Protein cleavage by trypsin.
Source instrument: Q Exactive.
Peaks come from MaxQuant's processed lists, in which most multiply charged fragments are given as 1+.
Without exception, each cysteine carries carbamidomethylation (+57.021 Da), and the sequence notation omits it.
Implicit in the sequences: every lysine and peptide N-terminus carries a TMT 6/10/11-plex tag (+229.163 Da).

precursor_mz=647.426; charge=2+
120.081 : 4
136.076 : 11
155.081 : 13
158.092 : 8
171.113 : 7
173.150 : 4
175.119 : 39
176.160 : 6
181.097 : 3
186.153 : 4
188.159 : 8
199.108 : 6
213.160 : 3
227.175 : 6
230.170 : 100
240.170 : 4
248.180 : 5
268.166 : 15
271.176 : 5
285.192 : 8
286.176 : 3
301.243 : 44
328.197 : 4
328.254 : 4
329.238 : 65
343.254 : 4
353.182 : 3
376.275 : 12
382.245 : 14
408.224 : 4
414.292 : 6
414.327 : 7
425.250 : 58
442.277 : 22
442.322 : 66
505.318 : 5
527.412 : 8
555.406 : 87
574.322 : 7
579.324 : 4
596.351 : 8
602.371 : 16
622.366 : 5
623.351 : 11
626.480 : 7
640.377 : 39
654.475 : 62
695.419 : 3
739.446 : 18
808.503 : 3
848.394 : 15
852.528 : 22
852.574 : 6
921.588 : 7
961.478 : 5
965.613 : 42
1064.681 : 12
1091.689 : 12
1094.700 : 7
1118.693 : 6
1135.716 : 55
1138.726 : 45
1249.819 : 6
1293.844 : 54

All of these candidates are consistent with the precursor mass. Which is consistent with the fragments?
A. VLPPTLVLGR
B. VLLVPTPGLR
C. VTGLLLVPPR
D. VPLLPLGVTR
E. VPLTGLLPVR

Option: B; peptide: VLLVPTPGLR. Matched b and y ions stand at 5 for A, 11 for B, 3 for C, 3 for D and 3 for E.

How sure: 99%
Identified fragments: 155.081 (int. PG) | 158.092 (y1-NH3) | 171.113 (int. GL) | 175.119 (y1) | 181.097 (int. PT-H2O) | 199.108 (int. PT) | 213.160 (int. LV) | 227.175 (int. LL) | 230.170 (tag ion) | 268.166 (int. PGL) | 271.176 (y2-NH3) | 301.243 (a1) | 328.197 (y3-NH3) | 329.238 (b1) | 353.182 (int. PTPG) | 414.327 (a2) | 425.250 (y4-NH3) | 442.277 (y4) | 442.322 (b2) | 527.412 (a3) | 555.406 (b3) | 622.366 (y6-H2O) | 623.351 (y6-NH3) | 626.480 (a4) | 640.377 (y6) | 654.475 (b4) | 739.446 (y7) | 852.528 (y8) | 852.574 (b6) | 965.613 (y9) | 1293.844 (precursor)